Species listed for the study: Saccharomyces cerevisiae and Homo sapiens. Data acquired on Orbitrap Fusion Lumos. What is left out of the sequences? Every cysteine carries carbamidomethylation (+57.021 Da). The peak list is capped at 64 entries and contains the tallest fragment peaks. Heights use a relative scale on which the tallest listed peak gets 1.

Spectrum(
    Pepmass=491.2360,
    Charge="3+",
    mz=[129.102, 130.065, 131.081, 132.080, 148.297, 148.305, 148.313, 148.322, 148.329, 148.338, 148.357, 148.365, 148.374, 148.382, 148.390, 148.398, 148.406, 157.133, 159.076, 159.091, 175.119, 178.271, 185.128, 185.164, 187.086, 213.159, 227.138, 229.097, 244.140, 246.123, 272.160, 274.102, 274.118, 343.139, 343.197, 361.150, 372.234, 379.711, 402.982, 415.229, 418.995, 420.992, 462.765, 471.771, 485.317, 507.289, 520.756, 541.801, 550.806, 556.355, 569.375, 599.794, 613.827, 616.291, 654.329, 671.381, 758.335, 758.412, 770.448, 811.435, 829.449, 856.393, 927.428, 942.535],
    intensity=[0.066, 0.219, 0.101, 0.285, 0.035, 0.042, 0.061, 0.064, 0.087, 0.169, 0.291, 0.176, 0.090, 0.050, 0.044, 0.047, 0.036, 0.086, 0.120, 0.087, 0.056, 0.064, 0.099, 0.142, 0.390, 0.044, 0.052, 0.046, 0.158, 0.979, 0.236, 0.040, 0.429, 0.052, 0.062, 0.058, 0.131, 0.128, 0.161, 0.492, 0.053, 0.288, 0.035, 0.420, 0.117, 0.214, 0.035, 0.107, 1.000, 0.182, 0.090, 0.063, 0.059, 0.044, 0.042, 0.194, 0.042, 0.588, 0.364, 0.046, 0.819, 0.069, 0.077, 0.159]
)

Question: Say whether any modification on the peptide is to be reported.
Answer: Yes, the following: phosphorylation on S12.

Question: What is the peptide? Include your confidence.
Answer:
1. SWSAIASDAIKS[+79.9663]R [confident, 99%]

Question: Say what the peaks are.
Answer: SA-CO internal (131.081) | AI-CO internal (157.133) | SA internal (159.076) | imm. W (159.091) | y1 (175.119) | AI internal (185.128) | y2-H3PO4 (244.140) | a2 (246.123) | SAI internal (272.160) | ASD internal (274.102) | b2 (274.118) | b3-H2O (343.139) | SAIA internal (343.197) | b3 (361.150) | y3-H3PO4 (372.234) | y7-H3PO4^2 (379.711) | y8-H3PO4^2 (415.229) | y9-H3PO4^2 (471.771) | y4-H3PO4 (485.317) | y10-H3PO4^2 (507.289) | y9^2 (520.756) | y11-H3PO4^2 (550.806) | y5-H3PO4 (556.355) | y11^2 (599.794) | y5 (654.329) | y6-H3PO4 (671.381) | y7-H3PO4 (758.412) | y8-H3PO4 (829.449) | y7 (856.393) | y8 (927.428) | y9-H3PO4 (942.535)

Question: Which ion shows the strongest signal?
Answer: mz=550.806; ion=y11-H3PO4^2; description=the last 11 residues (SAIASDAIKSR), charge 2+ after loss of phosphoric acid

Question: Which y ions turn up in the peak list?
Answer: y1, y5, y7, y8, y9 and y11.

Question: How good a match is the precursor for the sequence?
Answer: The computed m/z is 491.2362; the error is therefore -0.4 ppm.

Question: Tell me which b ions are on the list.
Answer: b2 and b3.